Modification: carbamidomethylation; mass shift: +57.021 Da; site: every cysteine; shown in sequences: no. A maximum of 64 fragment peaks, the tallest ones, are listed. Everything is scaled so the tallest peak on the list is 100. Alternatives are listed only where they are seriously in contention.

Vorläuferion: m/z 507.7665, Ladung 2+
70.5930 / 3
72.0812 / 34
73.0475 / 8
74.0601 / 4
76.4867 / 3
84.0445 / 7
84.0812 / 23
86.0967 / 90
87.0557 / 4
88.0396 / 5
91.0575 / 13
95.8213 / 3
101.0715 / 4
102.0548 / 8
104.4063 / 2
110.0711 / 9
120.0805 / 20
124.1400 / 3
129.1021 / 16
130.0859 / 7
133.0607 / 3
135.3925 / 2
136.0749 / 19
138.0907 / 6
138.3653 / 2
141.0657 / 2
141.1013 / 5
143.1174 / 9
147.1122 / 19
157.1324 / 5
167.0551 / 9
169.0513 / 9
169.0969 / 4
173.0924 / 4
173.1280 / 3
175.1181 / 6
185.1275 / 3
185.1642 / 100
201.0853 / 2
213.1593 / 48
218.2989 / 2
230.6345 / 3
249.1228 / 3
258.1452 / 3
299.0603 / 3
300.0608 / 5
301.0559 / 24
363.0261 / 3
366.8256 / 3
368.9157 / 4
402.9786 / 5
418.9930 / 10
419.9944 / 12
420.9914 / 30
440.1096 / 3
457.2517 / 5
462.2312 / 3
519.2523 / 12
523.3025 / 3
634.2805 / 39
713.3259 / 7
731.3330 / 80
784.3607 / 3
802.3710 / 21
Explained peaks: y1 +K 147.11, y3 +WE 462.23, y4 +G 519.25, y5 +N[Deamidated] 634.28, y6 +P 731.33, y7 +A 802.37, b2 +VI 213.16, y1-H2O 129.10, y1-NH3 130.09, y2-H2O 258.15, y6-H2O 713.33, y7-H2O 784.36, a2 185.16, int AP-CO 141.10, int IA-CO 157.13, int AP 169.10, int IA 185.13, Imm-V 72.08, Imm-E-H2O 84.04, Imm-K-NH3 84.08, Imm-L/I 86.10, Imm-E 102.05
Leading candidate: VIAPN[Deamidated]GWEK
P(correct): 99%
Alternative assignments: none found
Calculated monoisotopic mass: 1013.5182 Da
Error: +0.2 ppm
Share of listed intensity explained: 66%
Observed mass: 1013.518 Da
Stretches of unproven order: V1-I2, W7-E8

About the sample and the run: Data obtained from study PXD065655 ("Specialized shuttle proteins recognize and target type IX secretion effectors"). organism=Flavobacterium johnsoniae. Recorded for this sample: strain: CJ1827 (streptomycin-resistant derivative of ATCC 17061); material: cell lysate; medium: Casitone Yeast Extract (CYE); extract: anti-GFP co-immunoprecipitation after DSSO cross-linking. The digesting enzyme was trypsin. Recorded on Q Exactive Plus. The software merged each recognised isotope cluster into one peak at charge 1.